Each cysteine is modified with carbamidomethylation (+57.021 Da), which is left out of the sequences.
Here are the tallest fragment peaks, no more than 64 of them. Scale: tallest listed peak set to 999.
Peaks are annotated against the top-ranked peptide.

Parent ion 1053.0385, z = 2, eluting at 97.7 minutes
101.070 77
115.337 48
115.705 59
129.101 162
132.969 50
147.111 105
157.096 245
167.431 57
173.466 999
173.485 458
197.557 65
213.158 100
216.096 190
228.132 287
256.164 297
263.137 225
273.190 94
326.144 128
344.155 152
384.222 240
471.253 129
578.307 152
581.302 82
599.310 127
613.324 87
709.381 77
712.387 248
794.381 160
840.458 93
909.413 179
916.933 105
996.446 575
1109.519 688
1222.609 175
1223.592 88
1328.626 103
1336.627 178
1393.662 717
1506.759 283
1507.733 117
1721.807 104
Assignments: 1393.662 is y14; 1109.519 is y11; 996.446 is y10; 256.164 is b2; 228.132 is int. VQ; 1506.759 is y15; 712.387 is b6; 157.096 is b1; 384.222 is b3; 216.096 is int. QS; 909.413 is y9; 1336.627 is y13; 1222.609 is y12; 129.101 is a1; 794.381 is y8; 344.155 is int. QSQ; 578.307 is y6; 471.253 is b4; 326.144 is int. QSQ-H2O; 599.310 is b5; 916.933 is y18-NH3^2+; 147.111 is y1; 581.302 is b5-H2O; 101.070 is Q immonium
Putative IDs:
- [Carbamyl]-LVQSQLGNILSDTDSSSAVK | 85%
Mods: carbamylation on the N-terminus | Calculated monoisotopic mass: 2104.0648 Da | Share of listed intensity explained: 67% | Cleavages seen: 14 of 19 | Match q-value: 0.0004 | Observed mass: 2104.062 Da | Residues the ladder does not order: T13-D14, S15-V19

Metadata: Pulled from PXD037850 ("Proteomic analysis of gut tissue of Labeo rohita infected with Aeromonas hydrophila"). Sample: Labeo rohita. Sample details: material: intestine tissue; treatment: vehicle (PBS injection); time: 48 hours post infection. Digestion protease: trypsin. Spectra were recorded on Orbitrap Fusion using HCD fragmentation.